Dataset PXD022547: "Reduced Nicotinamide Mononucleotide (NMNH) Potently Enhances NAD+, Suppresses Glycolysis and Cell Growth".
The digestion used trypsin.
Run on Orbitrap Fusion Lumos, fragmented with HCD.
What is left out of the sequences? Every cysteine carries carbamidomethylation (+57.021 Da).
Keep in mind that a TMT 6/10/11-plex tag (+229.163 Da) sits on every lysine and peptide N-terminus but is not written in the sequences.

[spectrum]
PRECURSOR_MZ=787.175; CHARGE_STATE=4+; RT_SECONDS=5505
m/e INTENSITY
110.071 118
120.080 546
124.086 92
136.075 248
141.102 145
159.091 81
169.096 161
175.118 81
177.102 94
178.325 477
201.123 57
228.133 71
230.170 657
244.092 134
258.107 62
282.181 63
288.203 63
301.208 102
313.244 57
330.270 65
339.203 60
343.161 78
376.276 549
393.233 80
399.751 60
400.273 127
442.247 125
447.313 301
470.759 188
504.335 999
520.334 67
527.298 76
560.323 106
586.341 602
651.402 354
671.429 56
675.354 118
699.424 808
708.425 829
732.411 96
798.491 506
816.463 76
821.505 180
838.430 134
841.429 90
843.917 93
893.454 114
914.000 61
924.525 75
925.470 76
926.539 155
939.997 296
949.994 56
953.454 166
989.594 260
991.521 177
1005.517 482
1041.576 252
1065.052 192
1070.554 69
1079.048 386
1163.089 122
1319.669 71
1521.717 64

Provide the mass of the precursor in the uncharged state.
The m/z less the proton mass (1.00728), all multiplied by 4, is 3144.671 Da.

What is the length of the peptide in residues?
The peptide has 23 residues.

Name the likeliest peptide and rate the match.
AVGEIVQDYDSDKMFPALGFGAK (confidence 99%)

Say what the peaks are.
| m/z | ion |
|---|---|
| 120.08 | imm. F |
| 136.08 | imm. Y |
| 141.10 | PA-CO internal |
| 169.10 | PA internal |
| 228.13 | VQ internal |
| 230.17 | intact tag |
| 244.09 | QD internal |
| 282.18 | PAL internal |
| 301.21 | b1 |
| 339.20 | PALG internal |
| 343.16 | VQD internal |
| 376.28 | y1 |
| 400.27 | b2 |
| 447.31 | y2 |
| 504.34 | y3 |
| 560.32 | y9-NH3++ |
| 586.34 | b4 |
| 651.40 | y4 |
| 671.43 | a5 |
| 675.35 | DSDK internal |
| 699.42 | b5 |
| 708.43 | y5 |
| 798.49 | b6 |
| 821.51 | y6 |
| 926.54 | b7 |
| 940.00 | b13++ |
| 989.59 | y8 |
| 1005.52 | b14++ |
| 1041.58 | b8 |
| 1079.05 | b15++ |
| 1163.09 | b17++ |
| 1319.67 | b10 |
| 1521.72 | b12 |

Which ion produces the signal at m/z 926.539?
m/z 926.539 is due to b7, that is, the first 7 residues (AVGEIVQ), charge 1+.